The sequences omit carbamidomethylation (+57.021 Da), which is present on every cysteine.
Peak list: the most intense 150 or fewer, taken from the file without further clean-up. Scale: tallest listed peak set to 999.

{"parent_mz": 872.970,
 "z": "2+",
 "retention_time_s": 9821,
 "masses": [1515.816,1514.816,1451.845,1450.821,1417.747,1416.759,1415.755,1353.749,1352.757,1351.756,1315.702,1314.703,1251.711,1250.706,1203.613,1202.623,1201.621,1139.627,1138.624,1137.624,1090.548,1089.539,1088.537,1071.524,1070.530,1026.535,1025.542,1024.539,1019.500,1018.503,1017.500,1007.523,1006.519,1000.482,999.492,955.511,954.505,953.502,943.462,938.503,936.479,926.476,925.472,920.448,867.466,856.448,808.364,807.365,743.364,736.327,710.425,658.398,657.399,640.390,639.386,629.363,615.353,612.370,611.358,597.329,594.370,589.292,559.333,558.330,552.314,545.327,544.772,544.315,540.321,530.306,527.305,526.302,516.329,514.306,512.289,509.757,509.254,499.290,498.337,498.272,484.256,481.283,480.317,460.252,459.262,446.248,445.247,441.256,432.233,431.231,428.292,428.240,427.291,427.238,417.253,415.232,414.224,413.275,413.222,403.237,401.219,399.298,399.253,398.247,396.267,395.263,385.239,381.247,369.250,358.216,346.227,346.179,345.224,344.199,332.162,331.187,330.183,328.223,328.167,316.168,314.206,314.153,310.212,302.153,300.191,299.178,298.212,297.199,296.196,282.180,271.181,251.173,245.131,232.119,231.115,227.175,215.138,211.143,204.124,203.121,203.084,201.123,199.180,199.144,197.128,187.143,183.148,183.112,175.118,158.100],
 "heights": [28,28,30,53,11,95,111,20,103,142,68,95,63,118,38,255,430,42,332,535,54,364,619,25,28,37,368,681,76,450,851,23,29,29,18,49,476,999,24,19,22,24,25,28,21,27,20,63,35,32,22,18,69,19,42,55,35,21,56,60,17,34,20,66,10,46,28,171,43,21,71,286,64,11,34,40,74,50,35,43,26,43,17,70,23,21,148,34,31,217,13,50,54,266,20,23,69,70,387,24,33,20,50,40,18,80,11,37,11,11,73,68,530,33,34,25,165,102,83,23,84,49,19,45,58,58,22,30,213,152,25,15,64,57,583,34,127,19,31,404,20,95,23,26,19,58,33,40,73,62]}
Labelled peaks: y1 (175.12); y3 (345.22); y4 (460.25); y5 (589.29); y6 (736.33); y7 (807.37); y8 (920.45); y9 (1017.50); y9++ (509.25); y10 (1088.54); y10++ (544.77); y11 (1201.62); y12 (1314.70); y13 (1415.76); y14 (1514.82); b2 (231.12); b3 (330.18); b4 (431.23); b5 (544.32); b6 (657.40); y7-CH4SO (743.36); y8-CH4SO (856.45); y9-CH4SO (953.50); y9-H2O (999.49); y9-NH3 (1000.48); y10-CH4SO (1024.54); y10-H2O (1070.53); y11-CH4SO (1137.62); y12-CH4SO (1250.71); y13-CH4SO (1351.76); y14-CH4SO (1450.82); b4-H2O (413.22); b5-H2O (526.30); b6-H2O (639.39); b7-H2O (710.43); a2 (203.12); a4 (403.24); int VT-H2O (183.11); int PI-CO (183.15); int TL-CO (187.14); int TL-H2O (197.13); int VV (199.14); int LI-CO (199.18); int VT (201.12); int PI (211.14); int TL (215.14); int LI (227.18); int IAP (282.18); int VTL-H2O (296.20); int LIA (298.21); int VVT (300.19); int TLI-H2O (310.21); int VTL (314.21); int TLI (328.22); int IAM[Oxidation] (332.16); int LIAP (395.26); int VVTL (413.28); int VTLI (427.29); a2 13C (204.12); b2 13C (232.12); int VTL-H2O 13C (297.20); b3 13C (331.19); y3 13C (346.23); int LIAP 13C (396.27); b4-H2O 13C (414.22); int VTLI 13C (428.29); b4 13C (432.23); y9++ 13C (509.76); b5-H2O 13C (527.31); b6-H2O 13C (640.39); b6 13C (658.40); y7 13C (808.36); y9-CH4SO 13C (954.51); y9-CH4SO 13C2 (955.51); y9 13C (1018.50); y9 13C2 (1019.50); y10-CH4SO 13C (1025.54); y10-H2O 13C (1071.52); y10 13C (1089.54); y10 13C2 (1090.55); y11-CH4SO 13C (1138.62); y11-CH4SO 13C2 (1139.63); y11 13C (1202.62); y12-CH4SO 13C (1251.71); y12 13C (1315.70); y13-CH4SO 13C (1352.76); y13 13C (1416.76); y14 13C (1515.82)
Best hit: MVVTLIAPIAM[Oxidation]EDGLR - near certain, 99%
Modified residues: oxidation on M11; Formula: C76H133N19O23S2; Share of listed intensity explained: 84%; Backbone bonds with an ion: 13 of 15; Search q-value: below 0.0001; Protein match: Elongation factor Tu (tufA, P09591); Residues the ladder does not order: M1-V2, G14-L15

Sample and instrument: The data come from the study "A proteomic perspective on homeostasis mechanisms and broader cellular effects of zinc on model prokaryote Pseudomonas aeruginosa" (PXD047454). Biological source: Pseudomonas aeruginosa PAO1. Proteomic study of how zinc availability affects Pseudomonas aeruginosa, comparing cultures grown in M9 minimal medium with or without 14.2 µM added Zn2+. Strain MPAO1 and a cntM knockout unable to make the zinc-complexing metabolite pseudopaline were used, with biological triplicates analysed by both DDA and DIA. Conditions of this sample: material: cells; medium: M9 minimal medium; time: 16 h (mid-log phase). The digesting enzyme was trypsin. Data were collected on Q Exactive.